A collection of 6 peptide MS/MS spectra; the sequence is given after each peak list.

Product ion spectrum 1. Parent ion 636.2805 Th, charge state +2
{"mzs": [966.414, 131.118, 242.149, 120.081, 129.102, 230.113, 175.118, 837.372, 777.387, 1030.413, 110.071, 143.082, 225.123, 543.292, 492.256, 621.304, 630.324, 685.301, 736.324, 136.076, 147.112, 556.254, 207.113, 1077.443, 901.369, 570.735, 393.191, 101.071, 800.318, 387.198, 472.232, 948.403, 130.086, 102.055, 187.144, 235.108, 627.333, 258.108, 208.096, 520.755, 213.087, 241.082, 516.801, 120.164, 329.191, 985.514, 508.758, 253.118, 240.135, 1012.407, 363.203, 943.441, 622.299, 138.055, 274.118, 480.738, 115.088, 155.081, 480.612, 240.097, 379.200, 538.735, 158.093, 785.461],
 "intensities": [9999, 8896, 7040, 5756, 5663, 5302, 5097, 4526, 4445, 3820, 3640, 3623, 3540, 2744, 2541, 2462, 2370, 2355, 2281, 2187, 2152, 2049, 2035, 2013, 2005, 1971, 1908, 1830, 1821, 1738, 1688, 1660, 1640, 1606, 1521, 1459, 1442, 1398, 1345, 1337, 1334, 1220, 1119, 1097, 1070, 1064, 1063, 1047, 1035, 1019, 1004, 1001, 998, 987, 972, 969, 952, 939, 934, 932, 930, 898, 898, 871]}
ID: LQETDEYAM(ox)R
Estimated probability: 99%
Close rivals: nothing close
Formula: C52H82N14O21S
Bonds covered: 7 of 9
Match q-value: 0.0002
Order not fixed by the main ion series: L1-Q2, A8-M9
What each peak is: Q immonium at 101.07, E immonium at 102.06, Y immonium at 136.08, y1-NH3 at 158.09, y1 at 175.12, b2-NH3 at 225.12, b2 at 242.15, y3-CH4SO at 329.19, y3 at 393.19, y4-CH4SO at 492.26, y4 at 556.25, y9-H2O 2+ at 570.74, y5 at 685.30, y6-CH4SO at 736.32, y6 at 800.32, y7-CH4SO at 837.37, y7 at 901.37, y8-CH4SO at 966.41, y8-H2O at 1012.41, y8 at 1030.41

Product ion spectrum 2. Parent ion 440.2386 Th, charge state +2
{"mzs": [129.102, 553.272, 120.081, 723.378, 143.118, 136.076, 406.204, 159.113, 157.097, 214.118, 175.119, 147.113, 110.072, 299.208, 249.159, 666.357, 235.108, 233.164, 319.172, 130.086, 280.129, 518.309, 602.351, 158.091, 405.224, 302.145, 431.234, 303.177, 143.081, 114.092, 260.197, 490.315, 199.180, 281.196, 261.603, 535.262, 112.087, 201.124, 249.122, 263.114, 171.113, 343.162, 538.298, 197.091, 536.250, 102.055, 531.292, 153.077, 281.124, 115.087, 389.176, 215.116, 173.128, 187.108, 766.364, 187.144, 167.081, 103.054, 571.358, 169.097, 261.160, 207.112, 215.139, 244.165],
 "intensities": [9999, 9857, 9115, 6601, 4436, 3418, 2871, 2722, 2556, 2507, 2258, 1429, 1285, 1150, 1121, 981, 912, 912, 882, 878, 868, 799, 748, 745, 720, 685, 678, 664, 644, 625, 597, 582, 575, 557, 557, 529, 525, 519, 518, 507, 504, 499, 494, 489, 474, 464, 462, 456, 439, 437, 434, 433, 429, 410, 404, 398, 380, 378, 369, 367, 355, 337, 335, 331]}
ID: GVGIFSSGR
Estimated probability: 99%
Close rivals: nothing close
Formula: C38H62N12O12
Bonds covered: 6 of 8
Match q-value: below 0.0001
Order not fixed by the main ion series: G1-V2, S7-G8
What each peak is: R-NH3 immonium at 112.09, F immonium at 120.08, a2 at 129.10, int. GI-CO at 143.12, b2 at 157.10, y1-NH3 at 158.09, int. GI at 171.11, y1 at 175.12, int. FS-CO at 207.11, b3 at 214.12, y2-NH3 at 215.12, int. IF-CO at 233.16, int. FS at 235.11, int. IF at 261.16, y3-NH3 at 302.15, y3 at 319.17, y4-NH3 at 389.18, y4 at 406.20, p-H2O 2+ at 431.23, y5-H2O at 535.26, y5-NH3 at 536.25, y5 at 553.27, y6 at 666.36, y7 at 723.38

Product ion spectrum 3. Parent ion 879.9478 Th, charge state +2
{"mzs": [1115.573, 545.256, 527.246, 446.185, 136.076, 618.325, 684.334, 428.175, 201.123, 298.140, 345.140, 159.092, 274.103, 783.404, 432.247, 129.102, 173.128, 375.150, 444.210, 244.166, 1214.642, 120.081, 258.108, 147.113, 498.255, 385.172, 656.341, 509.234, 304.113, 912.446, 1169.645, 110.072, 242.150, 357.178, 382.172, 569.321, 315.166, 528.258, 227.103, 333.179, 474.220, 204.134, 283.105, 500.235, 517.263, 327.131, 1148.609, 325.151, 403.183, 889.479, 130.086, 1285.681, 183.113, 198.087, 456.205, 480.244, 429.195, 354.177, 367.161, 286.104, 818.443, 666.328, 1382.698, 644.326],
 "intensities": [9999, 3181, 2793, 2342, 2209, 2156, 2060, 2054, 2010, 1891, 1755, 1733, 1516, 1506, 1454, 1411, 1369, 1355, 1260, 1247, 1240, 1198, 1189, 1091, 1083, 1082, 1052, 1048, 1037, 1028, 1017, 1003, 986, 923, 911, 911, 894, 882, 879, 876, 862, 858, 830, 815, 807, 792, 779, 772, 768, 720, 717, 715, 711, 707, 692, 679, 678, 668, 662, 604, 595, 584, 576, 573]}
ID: VTSDAAVPEASLWVEGK
Estimated probability: 99%
Close rivals: nothing close
Formula: C78H123N19O27
Bonds covered: 12 of 16
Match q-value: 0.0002
Order not fixed by the main ion series: V1-T2, S3-D4, P8-E9, S11-L12
What each peak is: y1-H2O at 129.10, y1-NH3 at 130.09, y1 at 147.11, W immonium at 159.09, a2 at 173.13, b2-H2O at 183.11, b2 at 201.12, y2 at 204.13, int. PE at 227.10, int. AAV at 242.15, int. DAA at 258.11, int. SDA at 274.10, int. TSD-H2O at 286.10, int. PEA at 298.14, int. TSD at 304.11, y3-H2O at 315.17, y3 at 333.18, int. SDAA at 345.14, int. DAAV at 357.18, int. TSDA at 375.15, b4-H2O at 385.17, b4 at 403.18, y4 at 432.25, b5-H2O at 456.21, b5 at 474.22, int. PEASL at 498.26, a6 at 517.26, b6-H2O at 527.25, b6 at 545.26, y5 at 618.33, b7 at 644.33, int. PEASLW at 684.33, y7 at 818.44, y8 at 889.48, y10 at 1115.57, y11 at 1214.64, y12 at 1285.68

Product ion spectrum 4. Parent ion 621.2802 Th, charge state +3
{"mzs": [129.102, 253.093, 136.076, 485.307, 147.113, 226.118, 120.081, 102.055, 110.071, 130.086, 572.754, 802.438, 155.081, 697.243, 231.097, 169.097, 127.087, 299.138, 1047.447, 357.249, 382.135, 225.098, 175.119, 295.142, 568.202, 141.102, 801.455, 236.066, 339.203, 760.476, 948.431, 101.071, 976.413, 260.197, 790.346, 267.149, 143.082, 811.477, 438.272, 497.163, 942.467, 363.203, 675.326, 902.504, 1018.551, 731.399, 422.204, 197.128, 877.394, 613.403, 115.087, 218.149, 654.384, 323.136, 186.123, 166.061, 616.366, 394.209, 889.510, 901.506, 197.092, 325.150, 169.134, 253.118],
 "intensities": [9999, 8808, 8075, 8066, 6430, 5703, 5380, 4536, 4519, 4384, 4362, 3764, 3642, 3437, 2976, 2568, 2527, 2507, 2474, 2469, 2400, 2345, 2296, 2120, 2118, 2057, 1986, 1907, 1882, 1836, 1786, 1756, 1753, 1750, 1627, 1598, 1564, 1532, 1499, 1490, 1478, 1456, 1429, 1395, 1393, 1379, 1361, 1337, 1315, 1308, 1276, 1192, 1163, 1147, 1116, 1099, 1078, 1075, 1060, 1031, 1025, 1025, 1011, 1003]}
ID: DHEDAEM(ox)EEFKPQIK
Estimated probability: 99%
Close rivals: nothing close
Formula: C79H120N20O30S
Bonds covered: 12 of 14
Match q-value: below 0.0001
Order not fixed by the main ion series: D1-H2, P12-Q13
What each peak is: Q immonium at 101.07, E immonium at 102.06, H immonium at 110.07, F immonium at 120.08, y1-H2O at 129.10, y1-NH3 at 130.09, y1 at 147.11, a2 at 225.10, b2 at 253.09, y2 at 260.20, int. PQI at 339.20, b3 at 382.14, y4 at 485.31, b4 at 497.16, b5 at 568.20, y5 at 613.40, b6 at 697.24, y6 at 760.48, y7 at 889.51, y8 at 1018.55

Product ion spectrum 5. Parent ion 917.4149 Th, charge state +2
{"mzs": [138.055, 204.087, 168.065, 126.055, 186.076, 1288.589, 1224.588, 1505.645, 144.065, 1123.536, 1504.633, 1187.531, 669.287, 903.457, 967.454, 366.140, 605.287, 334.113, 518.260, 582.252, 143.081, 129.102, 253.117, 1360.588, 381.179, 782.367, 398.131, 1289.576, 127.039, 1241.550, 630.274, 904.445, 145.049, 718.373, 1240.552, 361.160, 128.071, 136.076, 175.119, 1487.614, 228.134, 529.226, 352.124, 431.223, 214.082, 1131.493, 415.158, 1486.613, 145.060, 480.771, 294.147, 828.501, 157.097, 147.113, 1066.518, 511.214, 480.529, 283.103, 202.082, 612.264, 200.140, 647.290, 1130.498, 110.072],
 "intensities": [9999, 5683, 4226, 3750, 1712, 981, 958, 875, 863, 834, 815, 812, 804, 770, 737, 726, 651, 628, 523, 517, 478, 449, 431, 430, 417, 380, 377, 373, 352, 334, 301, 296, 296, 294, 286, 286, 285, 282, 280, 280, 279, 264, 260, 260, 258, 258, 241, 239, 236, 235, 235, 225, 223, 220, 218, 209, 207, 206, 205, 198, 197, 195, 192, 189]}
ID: GSSSNLTGYGQLSSNSM(ox)K
Estimated probability: 90%
Close rivals: nothing close
Formula: C73H120N22O31S
Bonds covered: 11 of 17
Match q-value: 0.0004
Order not fixed by the main ion series: G1-S2, S3-L6, G10-Q11, S14-N15
What each peak is: y1-H2O at 129.10, Y immonium at 136.08, b2 at 145.06, y1 at 147.11, b3-H2O at 214.08, y2 at 294.15, y3 at 381.18, b5-H2O at 415.16, y4-CH4SO at 431.22, b6-NH3 at 529.23, y5 at 582.25, y6-CH4SO at 605.29, b7-NH3 at 630.27, b7 at 647.29, y6 at 669.29, y7-CH4SO at 718.37, y7 at 782.37, y9 at 967.45, y10-CH4SO at 1066.52, y11-CH4SO at 1123.54, y10 at 1130.50, y10 M+1 at 1131.49, y11 at 1187.53, y12-CH4SO at 1224.59, y12 at 1288.59

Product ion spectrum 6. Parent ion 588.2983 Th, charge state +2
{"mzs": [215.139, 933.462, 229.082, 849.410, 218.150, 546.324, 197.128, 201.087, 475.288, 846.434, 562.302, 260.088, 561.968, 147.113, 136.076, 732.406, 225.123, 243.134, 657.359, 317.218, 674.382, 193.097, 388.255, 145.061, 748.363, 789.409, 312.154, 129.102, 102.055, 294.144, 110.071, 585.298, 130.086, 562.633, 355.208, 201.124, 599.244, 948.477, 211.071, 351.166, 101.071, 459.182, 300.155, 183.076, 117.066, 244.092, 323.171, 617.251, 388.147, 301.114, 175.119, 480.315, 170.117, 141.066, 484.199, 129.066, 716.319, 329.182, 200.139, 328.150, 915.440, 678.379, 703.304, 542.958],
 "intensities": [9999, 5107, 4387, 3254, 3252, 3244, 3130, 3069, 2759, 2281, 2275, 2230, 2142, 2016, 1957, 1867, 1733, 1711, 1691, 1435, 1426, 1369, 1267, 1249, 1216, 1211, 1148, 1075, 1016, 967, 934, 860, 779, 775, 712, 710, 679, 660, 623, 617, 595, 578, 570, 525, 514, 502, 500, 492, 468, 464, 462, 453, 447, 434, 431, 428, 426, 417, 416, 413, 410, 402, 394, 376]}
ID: ELSGDQASAVAK
Estimated probability: 99%
Close rivals: nothing close
Formula: C48H82N14O20
Bonds covered: 10 of 11
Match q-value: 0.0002
Order not fixed by the main ion series: E1-L2
What each peak is: Q immonium at 101.07, a1 at 102.06, int. SG-CO at 117.07, y1-H2O at 129.10, y1-NH3 at 130.09, int. SG at 145.06, y1 at 147.11, y2-H2O at 200.14, y2-NH3 at 201.12, a2 at 215.14, y2 at 218.15, b2-H2O at 225.12, b2 at 243.13, int. DQ at 244.09, int. SGD at 260.09, int. GDQ at 301.11, b3-H2O at 312.15, y3 at 317.22, y7-NH3 2+ at 329.18, int. SGDQ at 388.15, y4 at 388.26, y5 at 475.29, b5-H2O at 484.20, y6 at 546.32, y7-NH3 at 657.36, y7 at 674.38, y8 at 789.41, y9 at 846.43, y10 at 933.46

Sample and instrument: Derived from Drosophila melanogaster. The protease used was trypsin. Instrument: Q Exactive, HCD.